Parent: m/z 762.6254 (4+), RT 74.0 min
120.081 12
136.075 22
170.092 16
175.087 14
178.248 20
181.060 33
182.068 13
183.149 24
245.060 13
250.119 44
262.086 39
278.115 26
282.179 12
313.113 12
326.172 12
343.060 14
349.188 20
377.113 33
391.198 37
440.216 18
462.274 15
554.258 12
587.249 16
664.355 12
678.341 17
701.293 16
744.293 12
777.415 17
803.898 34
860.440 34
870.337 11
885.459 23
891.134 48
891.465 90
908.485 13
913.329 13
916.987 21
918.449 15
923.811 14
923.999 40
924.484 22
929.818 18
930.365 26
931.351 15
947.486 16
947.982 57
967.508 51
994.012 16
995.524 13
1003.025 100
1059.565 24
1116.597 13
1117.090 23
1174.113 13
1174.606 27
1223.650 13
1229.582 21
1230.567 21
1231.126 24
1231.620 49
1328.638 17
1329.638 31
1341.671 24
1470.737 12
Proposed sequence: NM(+15.99)DPLNDNIATLLHQSSDKFVSELW(+15.99)K
Probability correct: 0.75
Neutral mass: 3046.472 Da
Ion assignments: 349.19 is y2, 462.27 is y3, 678.34 is y5, 777.42 is y6, 924.48 is y7, 1341.67 is y11, 803.90 is y13^2, 860.44 is y14^2, 916.99 is y15^2, 967.51 is y16^2, 1003.03 is y17^2, 1059.57 is y18^2, 1116.60 is y19^2, 1174.11 is y20^2, 1231.13 is y21^2, 891.13 is y23^3, 262.09 is b2, 377.11 is b3, 587.25 is b5, 701.29 is b6, 930.37 is b8, 994.01 is y17-H2O^2, 245.06 is b2-NH3, 313.11 is b3-CH4SO, 913.33 is b8-NH3, 326.17 is internal DPL, 391.20 is internal DKF, 440.22 is internal DPLN, 554.26 is internal PLNDN, 120.08 is imm(F), 891.47 is y23^3 13C, 1117.09 is y19^2 13C, 1174.61 is y20^2 13C, 1231.62 is y21^2 13C

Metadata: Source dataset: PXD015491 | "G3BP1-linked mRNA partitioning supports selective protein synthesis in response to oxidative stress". Species of origin: Homo sapiens. Sample conditions: strain: PC-3; material: cells; extract: streptavidin pull-down of APEX-biotinylated proteins; silac mix: light empty-vector APEX control and heavy APEX-G3BP1. The proteins underwent trypsin digestion. Which instrument and fragmentation? Orbitrap Fusion Lumos and HCD.